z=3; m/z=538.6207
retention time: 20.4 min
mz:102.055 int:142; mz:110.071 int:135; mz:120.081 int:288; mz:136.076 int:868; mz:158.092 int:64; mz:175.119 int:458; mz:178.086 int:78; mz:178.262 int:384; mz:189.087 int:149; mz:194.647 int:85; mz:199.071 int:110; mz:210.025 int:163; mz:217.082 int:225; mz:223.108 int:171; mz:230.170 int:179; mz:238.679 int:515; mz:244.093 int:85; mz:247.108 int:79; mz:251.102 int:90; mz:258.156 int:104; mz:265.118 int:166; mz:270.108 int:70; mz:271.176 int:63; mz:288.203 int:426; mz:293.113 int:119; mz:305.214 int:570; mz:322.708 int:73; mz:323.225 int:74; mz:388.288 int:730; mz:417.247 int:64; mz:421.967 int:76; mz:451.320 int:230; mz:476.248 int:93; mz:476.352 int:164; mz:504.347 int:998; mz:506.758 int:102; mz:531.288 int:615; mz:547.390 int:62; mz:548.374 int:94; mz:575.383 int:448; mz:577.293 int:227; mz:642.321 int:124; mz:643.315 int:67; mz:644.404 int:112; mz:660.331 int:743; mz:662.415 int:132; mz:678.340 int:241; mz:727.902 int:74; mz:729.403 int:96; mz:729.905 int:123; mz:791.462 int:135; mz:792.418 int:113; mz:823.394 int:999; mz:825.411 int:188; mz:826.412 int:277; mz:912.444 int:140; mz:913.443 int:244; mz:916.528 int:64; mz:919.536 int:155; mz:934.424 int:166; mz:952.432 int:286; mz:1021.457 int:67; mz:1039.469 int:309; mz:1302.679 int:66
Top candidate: K[+304.2071]AASEYENEIR 95%
Modifications: a TMTpro tag on K1
Calculated mass: 1612.8381 Da
Mass error: +1.3 ppm
Share of listed intensity explained: 61%
Bond coverage: 9 of 10
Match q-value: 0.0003
From protein: Sarcolemmal membrane-associated protein (Slmap, Q3URD3)
Observed mass: 1612.840 Da
Residues the ladder does not order: K1-A2
Identified fragments: 823.394: y6, 504.347: b2, 136.076: immonium Y, 660.331: y5, 531.288: y4, 305.214: cleaved tag, 175.119: y1, 575.383: b3, 288.203: y2, 1039.469: y8, 952.432: y7, 217.082: internal-SE, 934.424: y7-H2O, 265.118: internal-EY-CO, 476.352: a2, 189.087: internal-SE-CO, 102.055: immonium E, 791.462: b5, 662.415: b4, 642.321: y5-H2O, 293.113: internal-EY, 644.404: b4-H2O, 199.071: internal-SE-H2O, 244.093: internal-EN, 322.708: b4-H2O^2, 1021.457: y8-H2O, 417.247: y3, 158.092: y1-NH3, 271.176: y2-NH3, 547.390: a3

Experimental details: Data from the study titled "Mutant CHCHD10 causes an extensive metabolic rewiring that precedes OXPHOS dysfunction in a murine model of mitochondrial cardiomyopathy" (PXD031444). In terms of species, the sample is from Mus musculus. Sample details: material: heart. The peptides come from proteins digested with trypsin. Fragmentation was carried out by HCD, with Orbitrap Fusion Lumos as the instrument.